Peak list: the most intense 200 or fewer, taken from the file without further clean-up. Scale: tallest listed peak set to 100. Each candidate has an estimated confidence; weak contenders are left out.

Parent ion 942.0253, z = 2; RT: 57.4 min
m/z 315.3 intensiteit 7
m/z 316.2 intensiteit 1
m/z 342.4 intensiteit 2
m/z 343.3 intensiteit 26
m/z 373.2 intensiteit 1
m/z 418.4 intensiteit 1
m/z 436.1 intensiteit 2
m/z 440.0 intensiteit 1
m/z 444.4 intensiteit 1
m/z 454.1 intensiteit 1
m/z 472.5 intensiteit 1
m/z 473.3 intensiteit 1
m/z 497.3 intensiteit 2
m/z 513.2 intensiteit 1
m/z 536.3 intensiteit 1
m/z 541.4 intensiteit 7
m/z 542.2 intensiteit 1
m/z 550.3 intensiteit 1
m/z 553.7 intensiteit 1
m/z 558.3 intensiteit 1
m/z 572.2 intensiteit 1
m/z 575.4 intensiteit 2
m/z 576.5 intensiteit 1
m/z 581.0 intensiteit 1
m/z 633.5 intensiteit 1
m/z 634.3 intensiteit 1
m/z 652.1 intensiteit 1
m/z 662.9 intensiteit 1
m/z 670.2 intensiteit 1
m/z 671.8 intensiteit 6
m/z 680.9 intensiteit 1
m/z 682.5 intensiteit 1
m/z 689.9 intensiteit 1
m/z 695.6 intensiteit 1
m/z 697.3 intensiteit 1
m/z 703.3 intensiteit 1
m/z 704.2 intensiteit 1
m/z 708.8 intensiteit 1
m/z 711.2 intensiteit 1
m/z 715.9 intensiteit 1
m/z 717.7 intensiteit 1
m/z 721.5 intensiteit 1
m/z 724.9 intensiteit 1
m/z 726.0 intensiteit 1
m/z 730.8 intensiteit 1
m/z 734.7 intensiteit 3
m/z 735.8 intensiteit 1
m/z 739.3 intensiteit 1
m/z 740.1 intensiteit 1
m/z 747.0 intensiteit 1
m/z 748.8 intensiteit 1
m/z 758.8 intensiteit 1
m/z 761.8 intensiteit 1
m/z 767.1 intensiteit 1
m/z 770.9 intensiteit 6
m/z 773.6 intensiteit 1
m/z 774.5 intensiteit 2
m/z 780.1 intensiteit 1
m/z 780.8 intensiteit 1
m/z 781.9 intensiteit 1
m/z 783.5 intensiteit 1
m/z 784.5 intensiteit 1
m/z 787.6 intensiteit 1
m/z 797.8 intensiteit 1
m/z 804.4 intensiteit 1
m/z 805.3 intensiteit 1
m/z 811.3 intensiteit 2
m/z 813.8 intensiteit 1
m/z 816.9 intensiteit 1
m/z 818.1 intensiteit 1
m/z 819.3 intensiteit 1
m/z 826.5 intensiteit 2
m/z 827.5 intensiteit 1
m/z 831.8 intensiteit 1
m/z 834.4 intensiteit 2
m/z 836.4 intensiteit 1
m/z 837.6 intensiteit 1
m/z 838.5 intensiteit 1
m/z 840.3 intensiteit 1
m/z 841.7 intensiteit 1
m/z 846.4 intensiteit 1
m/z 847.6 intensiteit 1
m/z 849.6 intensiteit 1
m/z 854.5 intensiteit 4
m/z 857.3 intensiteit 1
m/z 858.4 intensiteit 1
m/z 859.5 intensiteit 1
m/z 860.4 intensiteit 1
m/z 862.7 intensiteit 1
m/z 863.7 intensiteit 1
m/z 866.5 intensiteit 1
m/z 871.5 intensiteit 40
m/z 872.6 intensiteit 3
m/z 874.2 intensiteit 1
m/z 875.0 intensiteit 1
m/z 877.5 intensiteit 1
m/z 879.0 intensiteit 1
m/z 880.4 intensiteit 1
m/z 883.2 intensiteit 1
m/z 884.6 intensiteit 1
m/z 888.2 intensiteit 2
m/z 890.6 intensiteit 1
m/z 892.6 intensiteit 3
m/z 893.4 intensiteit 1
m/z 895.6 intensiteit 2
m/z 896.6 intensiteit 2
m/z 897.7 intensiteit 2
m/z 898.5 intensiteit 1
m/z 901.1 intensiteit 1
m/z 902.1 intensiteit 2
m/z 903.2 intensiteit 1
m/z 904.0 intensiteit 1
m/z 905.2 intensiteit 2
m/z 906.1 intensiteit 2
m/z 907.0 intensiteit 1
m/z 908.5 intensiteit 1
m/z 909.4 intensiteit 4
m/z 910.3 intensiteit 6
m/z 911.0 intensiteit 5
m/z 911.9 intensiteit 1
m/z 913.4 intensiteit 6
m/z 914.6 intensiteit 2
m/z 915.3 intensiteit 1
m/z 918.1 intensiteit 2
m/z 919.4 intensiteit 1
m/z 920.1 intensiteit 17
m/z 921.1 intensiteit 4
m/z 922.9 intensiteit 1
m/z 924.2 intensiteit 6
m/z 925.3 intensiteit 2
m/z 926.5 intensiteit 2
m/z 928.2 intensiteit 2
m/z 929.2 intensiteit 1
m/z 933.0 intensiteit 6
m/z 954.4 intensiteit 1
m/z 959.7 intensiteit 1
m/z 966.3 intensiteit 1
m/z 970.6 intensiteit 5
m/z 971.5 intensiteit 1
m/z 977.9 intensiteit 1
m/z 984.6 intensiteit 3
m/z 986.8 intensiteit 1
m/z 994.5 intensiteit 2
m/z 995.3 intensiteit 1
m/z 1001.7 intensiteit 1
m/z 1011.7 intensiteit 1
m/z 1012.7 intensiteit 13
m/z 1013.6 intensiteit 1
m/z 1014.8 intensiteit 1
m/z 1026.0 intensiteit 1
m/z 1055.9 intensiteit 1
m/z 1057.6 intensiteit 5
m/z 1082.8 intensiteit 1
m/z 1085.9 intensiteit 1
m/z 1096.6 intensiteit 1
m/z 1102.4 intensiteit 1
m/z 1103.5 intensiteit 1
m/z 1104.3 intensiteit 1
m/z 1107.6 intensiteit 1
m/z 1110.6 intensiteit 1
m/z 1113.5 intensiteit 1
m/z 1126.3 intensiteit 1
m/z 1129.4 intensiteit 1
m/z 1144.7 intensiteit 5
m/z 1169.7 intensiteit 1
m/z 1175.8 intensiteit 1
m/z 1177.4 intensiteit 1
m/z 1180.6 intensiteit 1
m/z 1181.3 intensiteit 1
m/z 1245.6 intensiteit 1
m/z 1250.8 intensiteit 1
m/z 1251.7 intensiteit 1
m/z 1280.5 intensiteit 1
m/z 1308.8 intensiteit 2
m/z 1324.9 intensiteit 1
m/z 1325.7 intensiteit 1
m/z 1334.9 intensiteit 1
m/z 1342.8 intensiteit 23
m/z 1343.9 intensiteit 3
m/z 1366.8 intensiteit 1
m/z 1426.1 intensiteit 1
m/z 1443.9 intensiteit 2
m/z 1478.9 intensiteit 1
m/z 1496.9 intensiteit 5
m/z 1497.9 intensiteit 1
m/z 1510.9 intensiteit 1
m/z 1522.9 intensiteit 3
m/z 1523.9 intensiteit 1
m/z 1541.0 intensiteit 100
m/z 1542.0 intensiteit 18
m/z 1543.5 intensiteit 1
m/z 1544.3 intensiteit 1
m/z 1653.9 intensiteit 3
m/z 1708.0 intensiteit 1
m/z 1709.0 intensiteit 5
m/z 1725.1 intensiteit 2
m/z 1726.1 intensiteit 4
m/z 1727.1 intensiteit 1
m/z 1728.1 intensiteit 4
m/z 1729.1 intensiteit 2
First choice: (+229.16)-LPTPTSSVPAQK(+42.01)TER, 99%
Calculated monoisotopic mass: 1882.0363 Da
Bonds covered: 8 of 14
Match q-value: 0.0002
Measured neutral mass: 1882.036 Da
Residues whose order the peaks leave open: P4-T5, P9-E14
Annotation: 315.3 (a1+) | 343.3 (b1+) | 541.4 (b3+) | 542.2 (b3+ M+1) | 671.8 (y12++) | 770.9 (y14++) | 826.5 (b6+) | 827.5 (b6+ M+1) | 854.5 (y7-NH3+) | 871.5 (y7+) | 872.6 (y7+ M+1) | 895.6 (b7-H2O+) | 896.6 (b7-H2O+ M+1) | 913.4 (b7+) | 914.6 (b7+ M+1) | 933.0 (p-H2O++) | 970.6 (y8+) | 971.5 (y8+ M+1) | 984.6 (a8+) | 994.5 (b8-H2O+) | 1012.7 (b8+) | 1013.6 (b8+ M+1) | 1057.6 (y9+) | 1144.7 (y10+) | 1342.8 (y12+) | 1343.9 (y12+ M+1) | 1443.9 (y13+) | 1522.9 (y14-H2O+) | 1523.9 (y14-H2O+ M+1) | 1541.0 (y14+) | 1542.0 (y14+ M+1) | 1709.0 (b14+)

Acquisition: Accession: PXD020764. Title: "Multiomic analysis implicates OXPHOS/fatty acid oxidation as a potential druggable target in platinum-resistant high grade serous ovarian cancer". The sample analysed here came from Homo sapiens. Sample details: material: cells; health: high grade serous ovarian cancer; extract: acetyl-lysine peptide enrichment (acetylome); multiplexed conditions: cell line pairs (platinum-sensitive and resistant), carboplatin 8 h, 24 h or vehicle, plus bridge channel. Digested with trypsin. Run on Orbitrap Fusion, fragmented with CID. Low-resolution MS/MS; allow 0.5 m/z on fragment masses.